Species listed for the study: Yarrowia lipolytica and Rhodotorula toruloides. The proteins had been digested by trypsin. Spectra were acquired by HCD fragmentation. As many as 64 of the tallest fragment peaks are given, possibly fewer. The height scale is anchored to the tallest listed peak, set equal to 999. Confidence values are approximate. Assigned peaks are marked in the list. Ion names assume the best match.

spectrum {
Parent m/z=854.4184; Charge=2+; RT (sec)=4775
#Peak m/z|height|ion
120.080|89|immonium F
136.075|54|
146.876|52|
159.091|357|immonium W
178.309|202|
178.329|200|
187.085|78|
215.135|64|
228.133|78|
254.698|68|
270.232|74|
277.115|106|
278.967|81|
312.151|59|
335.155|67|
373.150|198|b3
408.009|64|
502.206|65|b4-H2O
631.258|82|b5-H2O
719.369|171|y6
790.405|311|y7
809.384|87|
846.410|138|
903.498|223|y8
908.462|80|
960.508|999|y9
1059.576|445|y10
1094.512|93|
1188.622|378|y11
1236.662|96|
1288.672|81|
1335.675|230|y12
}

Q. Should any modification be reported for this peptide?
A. None to report.

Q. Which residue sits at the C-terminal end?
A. R, arginine.

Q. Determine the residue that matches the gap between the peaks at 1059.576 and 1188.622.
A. The gap comes to 129.046. The residue that fits is glutamate (E), residue mass 129.043.

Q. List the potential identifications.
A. {"EGWFEVGLANETLSR": "secure"}

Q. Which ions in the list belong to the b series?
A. b3.

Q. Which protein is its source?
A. Riboflavin synthase (Rt10032_c01g0041, A0A511K956, Rhodotorula toruloides), residues 103 to 117 (other genes whose proteins hold it: 3).

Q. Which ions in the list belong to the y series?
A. y6, y7, y8, y9, y10, y11 and y12.

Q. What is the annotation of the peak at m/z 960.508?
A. The peak at m/z 960.508 is assigned to y9, which represents the last 9 residues (GLANETLSR), charge 1+.